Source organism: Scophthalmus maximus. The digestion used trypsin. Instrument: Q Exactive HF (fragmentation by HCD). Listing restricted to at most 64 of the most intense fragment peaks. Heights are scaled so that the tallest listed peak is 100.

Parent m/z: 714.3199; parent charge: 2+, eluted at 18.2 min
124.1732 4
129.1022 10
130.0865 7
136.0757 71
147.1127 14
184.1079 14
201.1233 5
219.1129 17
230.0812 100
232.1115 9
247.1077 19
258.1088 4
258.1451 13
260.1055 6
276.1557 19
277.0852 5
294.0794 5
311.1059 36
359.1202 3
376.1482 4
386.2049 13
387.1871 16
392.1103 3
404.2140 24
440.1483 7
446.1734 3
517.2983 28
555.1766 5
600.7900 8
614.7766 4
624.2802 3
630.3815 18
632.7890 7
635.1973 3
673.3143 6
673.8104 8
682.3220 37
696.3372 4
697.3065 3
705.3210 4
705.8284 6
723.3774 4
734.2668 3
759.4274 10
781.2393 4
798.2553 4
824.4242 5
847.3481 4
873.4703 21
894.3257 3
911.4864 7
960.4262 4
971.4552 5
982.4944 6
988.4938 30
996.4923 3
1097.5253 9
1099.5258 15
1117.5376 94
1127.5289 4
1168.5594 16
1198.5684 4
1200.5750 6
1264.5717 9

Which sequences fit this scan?
YM[Oxidation]EDNELLQEK (prob. 99%)

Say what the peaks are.
y1 +K: 147.1127
y2 +E: 276.1557
y3 +Q: 404.2140
y4 +L: 517.2983
y5 +L: 630.3815
y6 +E: 759.4274
y7 +N: 873.4703
y8 +D: 988.4938
y9 +E: 1117.5376
y10 +M[Oxidation]: 1264.5717
y10^2+: 632.7890
b2 +YM[Oxidation]: 311.1059
b3 +E: 440.1483
b4 +D: 555.1766
b6 +NE: 798.2553
y1-18: 129.1022
y1-17: 130.0865
y2-18: 258.1451
y3-18: 386.2049
y3-17: 387.1871
y9-18: 1099.5258
y10-64: 1200.5750
y10-64^2+: 600.7900
y10-17^2+: 624.2802
b2-64: 247.1077
b3-64: 376.1482
b6-64: 734.2668
b6-17: 781.2393
b7-64: 847.3481
b7-17: 894.3257
b8-64: 960.4262
p-64^2+: 682.3220
p-18^2+: 705.3210
internal QE: 258.1088
internal M[Oxidation]E: 277.0852
internal EDN: 359.1202
internal M[Oxidation]ED: 392.1103
imm(Y): 136.0757
p-18^2+ isotope: 705.8284